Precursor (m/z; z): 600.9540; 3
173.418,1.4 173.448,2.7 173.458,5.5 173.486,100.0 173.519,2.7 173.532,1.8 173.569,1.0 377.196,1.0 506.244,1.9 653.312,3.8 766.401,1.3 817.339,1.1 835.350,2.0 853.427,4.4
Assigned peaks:
377.196: y3 +AMR
506.244: y4 +E
653.312: y5 +F
766.401: y6 +L
853.427: y7 +S
835.350: b7
817.339: b7-H2O
Proposed sequence: DPYTEQTISLFEAMR (fairly high)
PTMs: none | Formula: C79H121N19O27S | Mass error: +0.1 ppm | Intensity explained: 12% | Bonds covered: 6 of 14 | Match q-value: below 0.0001 | Measured neutral mass: 1799.840 Da | Stretches of unproven order: D1-T7, A13-R15

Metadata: Material from Sus scrofa was analysed. Experimental condition: material: vocal fold; treatment: decellularized. Digest: trypsin. The peptides were measured on Orbitrap Fusion.